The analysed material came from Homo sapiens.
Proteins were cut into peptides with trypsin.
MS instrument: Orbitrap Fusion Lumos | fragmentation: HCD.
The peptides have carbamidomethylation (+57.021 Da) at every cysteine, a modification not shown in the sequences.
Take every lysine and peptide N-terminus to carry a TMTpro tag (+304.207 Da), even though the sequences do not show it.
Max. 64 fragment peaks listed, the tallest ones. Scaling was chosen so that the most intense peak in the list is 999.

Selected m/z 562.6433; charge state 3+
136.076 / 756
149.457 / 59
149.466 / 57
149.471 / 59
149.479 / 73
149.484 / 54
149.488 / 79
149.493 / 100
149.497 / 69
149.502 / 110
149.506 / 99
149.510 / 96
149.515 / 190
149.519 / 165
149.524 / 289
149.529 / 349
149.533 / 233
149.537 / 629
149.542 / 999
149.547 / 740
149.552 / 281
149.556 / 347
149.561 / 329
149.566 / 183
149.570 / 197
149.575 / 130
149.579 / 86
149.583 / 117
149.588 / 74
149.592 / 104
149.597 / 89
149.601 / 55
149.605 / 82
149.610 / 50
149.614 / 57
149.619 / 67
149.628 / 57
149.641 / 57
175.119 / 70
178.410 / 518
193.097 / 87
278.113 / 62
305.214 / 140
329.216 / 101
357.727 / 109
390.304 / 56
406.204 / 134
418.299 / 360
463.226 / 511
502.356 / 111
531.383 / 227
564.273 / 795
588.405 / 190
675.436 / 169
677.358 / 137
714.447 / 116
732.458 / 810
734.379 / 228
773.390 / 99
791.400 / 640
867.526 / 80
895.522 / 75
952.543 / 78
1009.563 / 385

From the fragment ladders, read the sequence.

The precursor m/z of 562.6433 at charge 3+ translates to a neutral mass of 1684.908 Da.

The y series goes from the C-terminus, and its starting value is water plus a proton (19.018):
y1 175.119: +156.101 = R
y? 406.204: +231.085 = maybe A + C(+57.02); order not shown
y? 463.226: +57.022 = G
y? 564.273: +101.047 = T
y? 677.358: +113.085 = L/I
y? 734.379: +57.021 = G
y? 791.400: +57.021 = G
Difference between MH+ and the last y ion: 894.52 = an open gap

b series, reading in from the N-terminus, initial value a proton (1.007):
b1 418.299: +417.292 = L/I with the terminal +304.21
b2 531.383: +113.084 = L/I
b3 588.405: +57.022 = G
b4 675.436: +87.031 = S
b5 732.458: +57.022 = G
b6 895.522: +163.064 = Y
b7 952.543: +57.021 = G
b8 1009.563: +57.020 = G

What the steps support is LLGSGYGGLTG<231.085>R; they leave the rest open. Read L as L or I.

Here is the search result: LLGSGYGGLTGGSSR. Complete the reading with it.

Gap 231.085 -> GSS (231.086)
Peptide mass: 1684.907 Da (calculated).

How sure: confident, 99%
Peak identities:
* 136.076 = imm. Y
* 175.119 = y1
* 278.113 = GYG internal
* 305.214 = cleaved tag
* 390.304 = a1
* 406.204 = y4
* 418.299 = b1
* 463.226 = y5
* 531.383 = b2
* 564.273 = y6
* 588.405 = b3
* 675.436 = b4
* 677.358 = y7
* 714.447 = b5-18
* 732.458 = b5
* 734.379 = y8
* 773.390 = y9-18
* 791.400 = y9
* 867.526 = a6
* 895.522 = b6
* 952.543 = b7
* 1009.563 = b8